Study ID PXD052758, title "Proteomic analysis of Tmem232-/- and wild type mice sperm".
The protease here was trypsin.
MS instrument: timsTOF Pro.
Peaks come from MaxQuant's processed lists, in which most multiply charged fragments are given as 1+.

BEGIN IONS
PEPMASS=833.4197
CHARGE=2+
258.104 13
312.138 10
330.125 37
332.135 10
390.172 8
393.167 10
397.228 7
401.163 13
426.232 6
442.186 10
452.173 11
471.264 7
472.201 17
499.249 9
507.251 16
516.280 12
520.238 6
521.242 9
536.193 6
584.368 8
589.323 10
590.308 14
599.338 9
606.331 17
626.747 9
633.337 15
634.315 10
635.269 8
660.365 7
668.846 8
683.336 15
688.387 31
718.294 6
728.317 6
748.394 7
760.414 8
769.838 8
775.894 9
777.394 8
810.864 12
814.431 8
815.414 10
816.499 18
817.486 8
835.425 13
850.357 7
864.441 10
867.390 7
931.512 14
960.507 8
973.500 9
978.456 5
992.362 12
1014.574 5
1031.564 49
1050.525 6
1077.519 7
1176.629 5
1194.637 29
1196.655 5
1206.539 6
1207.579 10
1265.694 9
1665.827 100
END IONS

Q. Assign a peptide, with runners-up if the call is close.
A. {"DVDAAYTNKVELEAK": "very high, 99%"}

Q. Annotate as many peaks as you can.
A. 330.125 (b3) | 401.163 (b4) | 472.201 (b5) | 507.251 (int. YTNK) | 516.280 (y9 2+) | 589.323 (y5) | 633.337 (y11 2+) | 635.269 (b6) | 668.846 (y12 2+) | 688.387 (y6) | 718.294 (b7-H2O) | 775.894 (y14 2+) | 850.357 (b8) | 978.456 (b9) | 1031.564 (y9) | 1077.519 (b10) | 1176.629 (y10-H2O) | 1194.637 (y10) | 1265.694 (y11) | 1665.827 (prec)

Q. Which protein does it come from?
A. Keratin, type II cytoskeletal 7 (Krt7, Q9DCV7), residues 194 to 208.

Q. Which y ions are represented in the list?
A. y5, y6, y9, y10, y11, y12 and y14.